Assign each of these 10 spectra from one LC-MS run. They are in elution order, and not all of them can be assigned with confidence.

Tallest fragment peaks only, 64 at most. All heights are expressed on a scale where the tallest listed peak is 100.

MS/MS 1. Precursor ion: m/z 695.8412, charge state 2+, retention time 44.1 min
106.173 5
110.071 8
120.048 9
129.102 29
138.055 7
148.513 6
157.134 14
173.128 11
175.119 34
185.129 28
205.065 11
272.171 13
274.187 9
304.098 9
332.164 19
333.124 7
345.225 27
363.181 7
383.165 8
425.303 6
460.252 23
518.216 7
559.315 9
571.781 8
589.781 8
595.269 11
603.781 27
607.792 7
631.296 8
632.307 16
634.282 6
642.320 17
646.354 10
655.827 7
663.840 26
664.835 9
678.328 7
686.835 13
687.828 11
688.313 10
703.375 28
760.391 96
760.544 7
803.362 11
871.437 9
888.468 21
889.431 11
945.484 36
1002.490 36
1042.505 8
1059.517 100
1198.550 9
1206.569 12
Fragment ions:
y1+ +R 175.119
y2+ +V 274.187
y3+ +A 345.225
y4+ +D 460.252
y5+ +V 559.315
y6+ +S 646.354
y7+ +G 703.375
y8+ +G 760.391
y9+ +Q 888.468
y10+ +G 945.484
y11+ +G 1002.490
y12+ +G 1059.517
y13+ +M[Oxidation] 1206.569
y13++ 603.781
b2+ +LA 185.129
b3+ +M[Oxidation] 332.164
b7+ 631.296
b8+ +G 688.313
y9-NH3+ 871.437
y12-NH3+ 1042.505
y13-CH4SO++ 571.781
y13-NH3++ 595.269
b14-H2O+ 1198.550
a2+ 157.134
p-CH4SO++ 663.840
p-H2O++ 686.835
int M[Oxidation]G 205.065
int AM[Oxidation]GG 333.124
Top candidate: LAM[Oxidation]GGGQGGSVDAVR, 0.99
Explained intensity: 73%
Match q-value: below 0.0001

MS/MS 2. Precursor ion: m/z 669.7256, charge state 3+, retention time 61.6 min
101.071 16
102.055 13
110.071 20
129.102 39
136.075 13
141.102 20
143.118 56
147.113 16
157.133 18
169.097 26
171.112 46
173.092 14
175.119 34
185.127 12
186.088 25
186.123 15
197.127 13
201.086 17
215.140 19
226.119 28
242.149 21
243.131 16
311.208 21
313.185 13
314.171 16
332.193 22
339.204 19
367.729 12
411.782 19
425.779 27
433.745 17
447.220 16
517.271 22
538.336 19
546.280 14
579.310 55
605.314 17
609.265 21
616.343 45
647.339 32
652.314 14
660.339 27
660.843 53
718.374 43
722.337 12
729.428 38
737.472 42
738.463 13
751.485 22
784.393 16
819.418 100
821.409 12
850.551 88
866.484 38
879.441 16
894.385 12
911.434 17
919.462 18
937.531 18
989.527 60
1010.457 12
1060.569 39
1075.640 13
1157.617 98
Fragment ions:
y1+ +K 147.113
y3+ +GQ 332.193
y4+ +D 447.220
y6+ +TV 647.339
y7+ +A 718.374
y8+ +T 819.418
y10+ +GI 989.527
y11+ +A 1060.569
y12+ +P 1157.617
y12++ 579.310
b2+ +IG 171.112
b7+ 751.485
b8+ +V 850.551
b8++ 425.779
b11++ +PAG 538.336
y1-H2O+ 129.102
b3-H2O++ 141.102
b7-NH3++ 367.729
a2+ 143.118
int PA 169.097
int TA 173.092
int GQ 186.088
int GK 186.123
int PV 197.127
int IT 215.140
int PAG 226.119
int AGI 242.149
int PAGI 339.204
immonium Q 101.071
Top candidate: IGKKPVQVPAGITATVDGQK, 0.99
Explained intensity: 58%
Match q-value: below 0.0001

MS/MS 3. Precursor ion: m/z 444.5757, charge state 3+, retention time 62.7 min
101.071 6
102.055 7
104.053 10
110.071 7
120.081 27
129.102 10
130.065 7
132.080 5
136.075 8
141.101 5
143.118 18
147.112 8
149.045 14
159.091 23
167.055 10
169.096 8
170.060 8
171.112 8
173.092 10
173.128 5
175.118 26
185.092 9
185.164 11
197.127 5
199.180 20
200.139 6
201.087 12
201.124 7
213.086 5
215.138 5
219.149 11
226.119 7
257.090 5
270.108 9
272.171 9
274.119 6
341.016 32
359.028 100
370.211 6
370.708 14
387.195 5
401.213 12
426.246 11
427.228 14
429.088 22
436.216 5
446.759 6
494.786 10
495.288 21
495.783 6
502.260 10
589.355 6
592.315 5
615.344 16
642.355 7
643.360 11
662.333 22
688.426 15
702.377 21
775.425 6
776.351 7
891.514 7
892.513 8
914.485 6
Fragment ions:
y1+ +K 147.112
y5+ 592.315
y1-H2O+ 129.102
a2+ 185.164
immonium M 104.053
immonium H 110.071
Top candidate: IVPAMDLPNHPK, 0.60

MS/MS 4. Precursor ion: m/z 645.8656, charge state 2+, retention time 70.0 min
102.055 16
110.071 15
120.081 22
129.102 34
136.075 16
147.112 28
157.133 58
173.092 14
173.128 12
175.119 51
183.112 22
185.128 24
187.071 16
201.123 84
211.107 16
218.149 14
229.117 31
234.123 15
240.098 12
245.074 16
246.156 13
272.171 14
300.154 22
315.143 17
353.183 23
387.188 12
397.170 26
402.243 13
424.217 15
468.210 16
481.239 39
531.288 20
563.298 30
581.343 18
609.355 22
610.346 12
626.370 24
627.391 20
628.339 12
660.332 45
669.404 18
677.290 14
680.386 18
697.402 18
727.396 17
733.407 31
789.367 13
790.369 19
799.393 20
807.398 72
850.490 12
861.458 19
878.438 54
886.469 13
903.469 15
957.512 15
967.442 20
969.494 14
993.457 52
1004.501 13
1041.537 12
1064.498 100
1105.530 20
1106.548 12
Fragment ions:
y1+ +R 175.119
y2+ +P 272.171
y5+ +PTR 626.370
y6+ +A 697.402
b2+ +[Gln->pyro-Glu]-QQ 240.098
b3+ +I 353.183
b4+ +A 424.217
b5+ +G 481.239
y6-NH3+ 680.386
y8-NH3+ 850.490
y11-H2O++ 581.343
Top candidate: [Gln->pyro-Glu]-QQIAGLAPTRPR, 0.95
Explained intensity: 16%
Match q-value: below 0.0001

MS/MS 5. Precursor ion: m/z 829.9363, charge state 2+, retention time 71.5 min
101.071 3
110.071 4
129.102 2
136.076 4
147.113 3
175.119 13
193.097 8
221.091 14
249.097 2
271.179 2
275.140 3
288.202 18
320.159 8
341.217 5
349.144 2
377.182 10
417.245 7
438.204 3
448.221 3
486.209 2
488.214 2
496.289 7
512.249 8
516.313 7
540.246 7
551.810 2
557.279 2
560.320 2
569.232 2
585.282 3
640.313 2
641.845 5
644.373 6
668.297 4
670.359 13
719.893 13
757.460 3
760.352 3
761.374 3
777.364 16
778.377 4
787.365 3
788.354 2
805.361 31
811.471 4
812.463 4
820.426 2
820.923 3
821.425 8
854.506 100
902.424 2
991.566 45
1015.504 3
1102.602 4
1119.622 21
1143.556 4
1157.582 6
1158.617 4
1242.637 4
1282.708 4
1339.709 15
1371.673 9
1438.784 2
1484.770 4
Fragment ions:
y1+ +R 175.119
y2+ +I 288.202
y3+ +E 417.245
y4+ +V 516.313
y5+ +Q 644.373
y6+ +L 757.460
y7+ +P 854.506
y8+ +H 991.566
y8++ 496.289
y9+ +Q 1119.622
y9++ 560.320
y10+ +Y 1282.708
y10++ 641.845
y11+ +G 1339.709
y11++ 670.359
y12+ +V 1438.784
y12++ 719.893
b2+ +GY 221.091
b3+ +V 320.159
b4+ +G 377.182
b5+ +Y 540.246
b6+ +Q 668.297
b7+ +H 805.361
b8+ +P 902.424
b9+ +L 1015.504
b10+ +Q 1143.556
b11+ +V 1242.637
b12+ +E 1371.673
b13+ +I 1484.770
y2-NH3+ 271.179
y9-NH3+ 1102.602
y9-NH3++ 551.810
b7-H2O+ 787.365
a2+ 193.097
a5+ 512.249
a7+ 777.364
p-H2O++ 820.923
p-NH3++ 821.425
int LQV 341.217
int VGYQ 448.221
int GYQH 486.209
immonium Q 101.071
immonium H 110.071
immonium Y 136.076
Top candidate: GYVGYQHPLQVEIR, 0.99
Explained intensity: 88%
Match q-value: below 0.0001

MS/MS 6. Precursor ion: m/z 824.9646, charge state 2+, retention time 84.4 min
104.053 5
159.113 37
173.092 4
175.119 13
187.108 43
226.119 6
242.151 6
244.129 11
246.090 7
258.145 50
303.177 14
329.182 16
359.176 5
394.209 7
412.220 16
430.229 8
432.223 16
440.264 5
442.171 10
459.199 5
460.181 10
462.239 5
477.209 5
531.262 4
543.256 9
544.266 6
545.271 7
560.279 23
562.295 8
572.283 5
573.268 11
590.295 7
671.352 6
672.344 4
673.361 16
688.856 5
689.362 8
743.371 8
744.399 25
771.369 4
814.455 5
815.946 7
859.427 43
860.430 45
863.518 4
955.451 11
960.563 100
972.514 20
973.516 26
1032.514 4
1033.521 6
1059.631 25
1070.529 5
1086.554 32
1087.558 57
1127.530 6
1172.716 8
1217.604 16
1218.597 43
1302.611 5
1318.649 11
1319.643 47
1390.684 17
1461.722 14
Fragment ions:
y4+ 440.264
y8+ 863.518
y9+ +P 960.563
y10+ +V 1059.631
y11+ +I 1172.716
b5+ 477.209
b6+ +I 590.295
b7+ +V 689.362
b5-H2O+ 459.199
b5-NH3+ 460.181
b6-H2O+ 572.283
b6-NH3+ 573.268
b7-H2O+ 671.352
a6+ 562.295
Top candidate: QGGSFIVPPNLVHGVK, 0.90
Explained intensity: 20%
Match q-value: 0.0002
Probably co-isolated: SVAATMNLDALQEQR [z=2] - y1+ 175.119, b2+ 187.108, b3+ 258.145, y2+ 303.177, b4+ 329.182, b5+ 430.229, y3+ 432.223, y4+ 560.279, y5+ 673.361, y6+ 744.399, y7+ 859.427, y8+ 972.514, y9+ 1086.554, y11+ 1318.649

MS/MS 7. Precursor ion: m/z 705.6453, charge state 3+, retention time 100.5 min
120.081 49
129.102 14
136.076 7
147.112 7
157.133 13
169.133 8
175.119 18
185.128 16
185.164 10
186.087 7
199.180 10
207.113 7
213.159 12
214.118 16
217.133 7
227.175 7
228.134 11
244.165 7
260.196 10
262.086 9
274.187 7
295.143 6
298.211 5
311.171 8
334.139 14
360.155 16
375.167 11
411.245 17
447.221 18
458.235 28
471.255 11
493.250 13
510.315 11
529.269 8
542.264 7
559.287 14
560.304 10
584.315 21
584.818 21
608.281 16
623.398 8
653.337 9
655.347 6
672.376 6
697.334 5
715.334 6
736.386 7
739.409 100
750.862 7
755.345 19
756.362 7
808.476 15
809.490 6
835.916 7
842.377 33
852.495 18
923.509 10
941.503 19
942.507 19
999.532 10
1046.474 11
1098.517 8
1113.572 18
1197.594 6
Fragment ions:
y1+ +R 175.119
y4+ +FNG 493.250
y5+ +D 608.281
y6+ +F 755.345
y7+ +S 842.377
y9+ +GF 1046.474
b2+ +VN 214.118
b3+ +P 311.171
immonium F 120.081
Top candidate: VNPVSDNNNDGFSFDFNGR, 0.90
Explained intensity: 21%
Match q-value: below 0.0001
Probably co-isolated: ALINM[Oxidation]LPLAPGER [z=2] - b2+ 185.128, b3+ 298.211, y4+ 458.235, y5+ 529.269, b5+ 559.287, b6+ 672.376, y7+ 739.409, y8+ 852.495, y9+ 999.532, y10+ 1113.572

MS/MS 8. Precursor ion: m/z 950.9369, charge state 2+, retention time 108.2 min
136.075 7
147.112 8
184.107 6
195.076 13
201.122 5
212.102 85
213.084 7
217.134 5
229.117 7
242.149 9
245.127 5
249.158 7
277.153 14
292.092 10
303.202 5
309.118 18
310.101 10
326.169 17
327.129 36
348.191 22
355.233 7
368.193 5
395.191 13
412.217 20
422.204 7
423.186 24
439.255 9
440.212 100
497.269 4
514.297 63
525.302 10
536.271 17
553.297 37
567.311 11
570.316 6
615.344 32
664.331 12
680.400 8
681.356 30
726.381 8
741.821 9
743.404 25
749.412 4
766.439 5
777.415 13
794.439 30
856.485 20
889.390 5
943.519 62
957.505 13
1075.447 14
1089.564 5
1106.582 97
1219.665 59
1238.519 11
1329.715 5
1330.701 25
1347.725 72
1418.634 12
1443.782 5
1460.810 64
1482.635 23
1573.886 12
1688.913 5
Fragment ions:
y7+ 889.390
y9+ +GE 1075.447
y10+ +Y 1238.519
y12+ +PF 1482.635
y12++ 741.821
b2+ +LY 277.153
b3+ +A 348.191
y12-CH4SO+ 1418.634
a2+ 249.158
immonium Y 136.075
Top candidate: LYAAPFYGESSMVM[Oxidation]YR, 0.50; LYAAPFYGESSM[Oxidation]VMYR, 0.35
The peaks do not settle the modification site.
Probably co-isolated: NPDIIQLYSLQTPNGVK [z=2] - y1+ 147.112, b2+ 212.102, y3+ 303.202, b3+ 327.129, b4+ 440.212, y5+ 514.297, b5+ 553.297, y6+ 615.344, b6+ 681.356, y7+ 743.404, b7+ 794.439, y8+ 856.485, y9+ 943.519, b8+ 957.505, y10+ 1106.582, y11+ 1219.665, y12+ 1347.725, y13+ 1460.810, y14+ 1573.886, y15+ 1688.913

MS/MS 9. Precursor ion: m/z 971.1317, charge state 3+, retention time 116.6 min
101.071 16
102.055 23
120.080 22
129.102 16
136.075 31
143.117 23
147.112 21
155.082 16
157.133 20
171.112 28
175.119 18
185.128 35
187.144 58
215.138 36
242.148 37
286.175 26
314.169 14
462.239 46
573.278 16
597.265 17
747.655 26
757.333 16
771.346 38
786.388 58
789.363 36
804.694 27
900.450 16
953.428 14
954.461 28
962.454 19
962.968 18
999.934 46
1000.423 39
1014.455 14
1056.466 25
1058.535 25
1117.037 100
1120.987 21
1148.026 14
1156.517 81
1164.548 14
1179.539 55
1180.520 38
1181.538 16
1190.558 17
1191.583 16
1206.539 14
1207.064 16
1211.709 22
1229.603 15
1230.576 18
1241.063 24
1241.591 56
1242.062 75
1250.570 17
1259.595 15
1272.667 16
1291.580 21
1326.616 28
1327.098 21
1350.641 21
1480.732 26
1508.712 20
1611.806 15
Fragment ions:
b7+ 597.265
b11+ 1014.455
b22++ 999.934
b23++ +I 1056.466
b24++ +E 1120.987
b25++ +A 1156.517
b27++ +VA 1241.591
b29++ +VA 1326.616
y3-H2O+ 242.148
y26-NH3++ 1207.064
immonium Q 101.071
immonium E 102.055
Top candidate: GGGGRPDM[Oxidation]AQAGGPDGSKADEAIEAVAVALAG, 0.90
Explained intensity: 21%
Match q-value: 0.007

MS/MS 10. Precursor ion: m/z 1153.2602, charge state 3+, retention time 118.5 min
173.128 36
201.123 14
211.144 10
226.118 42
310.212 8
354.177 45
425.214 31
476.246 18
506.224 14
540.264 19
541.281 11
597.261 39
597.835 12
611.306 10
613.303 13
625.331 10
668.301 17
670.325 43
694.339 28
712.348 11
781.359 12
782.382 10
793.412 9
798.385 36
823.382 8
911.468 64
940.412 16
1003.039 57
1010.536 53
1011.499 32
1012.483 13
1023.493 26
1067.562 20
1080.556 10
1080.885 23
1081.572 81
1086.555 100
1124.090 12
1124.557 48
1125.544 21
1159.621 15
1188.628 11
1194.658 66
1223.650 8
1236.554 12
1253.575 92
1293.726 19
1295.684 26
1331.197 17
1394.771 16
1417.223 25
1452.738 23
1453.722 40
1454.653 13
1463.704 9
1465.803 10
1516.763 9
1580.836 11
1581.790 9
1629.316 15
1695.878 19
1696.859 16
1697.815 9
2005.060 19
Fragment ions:
y4+ 476.246
y5+ +H 613.303
y6+ +G 670.325
y7+ +Q 798.385
y8+ +I 911.468
y9+ +V 1010.536
y10+ +A 1081.572
y11+ +L 1194.658
y11++ 597.835
y12+ +V 1293.726
y13+ +T 1394.771
y14+ +A 1465.803
y15+ +D 1580.836
y16+ +D 1695.878
y19+ +PLV 2005.060
y19++ 1003.039
y20++ +E 1067.562
y21++ +L 1124.090
y22++ +A 1159.621
y23++ +Q 1223.650
y25++ +GS 1295.684
y26++ +A 1331.197
y28++ +GD 1417.223
y29++ +A 1452.738
y30++ +Q 1516.763
y32++ +PQ 1629.316
y32+++ 1086.555
b2+ +TV 201.123
b6+ 625.331
y7-NH3+ 781.359
a2+ 173.128
int PL 211.144
int PQ 226.118
int PLV 310.212
int PQQ 354.177
int PQQA 425.214
int PLVDD 540.264
int PQQAGD 597.261
int PLVDDA 611.306
Top candidate: TVPQQAGDAGSQALEPLVDDATVLAVIQGHSNQK, 0.99
Explained intensity: 68%
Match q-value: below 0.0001

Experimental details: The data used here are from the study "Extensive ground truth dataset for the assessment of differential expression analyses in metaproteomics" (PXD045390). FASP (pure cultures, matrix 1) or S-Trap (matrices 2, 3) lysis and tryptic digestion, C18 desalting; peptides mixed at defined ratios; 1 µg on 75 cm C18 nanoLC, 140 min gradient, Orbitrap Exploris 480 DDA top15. Proteins were proteolysed with trypsin. Acquisition: HCD on Orbitrap Exploris 480.